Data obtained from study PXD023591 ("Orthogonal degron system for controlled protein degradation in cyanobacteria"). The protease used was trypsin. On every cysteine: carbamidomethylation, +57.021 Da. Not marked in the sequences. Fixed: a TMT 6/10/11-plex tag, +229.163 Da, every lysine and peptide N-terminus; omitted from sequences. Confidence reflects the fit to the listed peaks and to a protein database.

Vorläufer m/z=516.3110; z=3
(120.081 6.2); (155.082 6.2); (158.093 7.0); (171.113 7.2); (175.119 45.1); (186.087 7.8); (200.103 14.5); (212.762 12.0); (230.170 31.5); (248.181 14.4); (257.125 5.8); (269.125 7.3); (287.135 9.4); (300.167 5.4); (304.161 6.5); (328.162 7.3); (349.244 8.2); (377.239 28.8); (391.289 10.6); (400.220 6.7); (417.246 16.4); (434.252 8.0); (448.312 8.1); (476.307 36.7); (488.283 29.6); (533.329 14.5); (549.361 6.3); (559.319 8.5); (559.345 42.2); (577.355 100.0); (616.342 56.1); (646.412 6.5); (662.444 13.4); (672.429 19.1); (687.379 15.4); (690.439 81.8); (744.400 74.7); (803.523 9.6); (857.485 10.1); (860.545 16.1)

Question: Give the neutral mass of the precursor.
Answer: First m/z − 1.00728, then × 3: 1545.911 Da.

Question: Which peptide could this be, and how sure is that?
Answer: FVTLLGAGAALER (confidence 99%)

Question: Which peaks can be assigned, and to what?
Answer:
120.081 → imm F
158.093 → y1-NH3
171.113 → LG internal
175.119 → y1
186.087 → GAG internal
200.103 → AGA internal
230.170 → tag ion
257.125 → GAGA internal
287.135 → y2-NH3
304.161 → y2
349.244 → a1
377.239 → b1
400.220 → y3-NH3
417.246 → y3
448.312 → a2
476.307 → b2
488.283 → y4
549.361 → a3
559.319 → y5
559.345 → b3-H2O
577.355 → b3
616.342 → y6
662.444 → a4
672.429 → b4-H2O
687.379 → y7
690.439 → b4
744.400 → y8
803.523 → b5
857.485 → y9
860.545 → b6

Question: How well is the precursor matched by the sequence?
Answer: Error +1.9 ppm vs. calculated m/z 516.3100.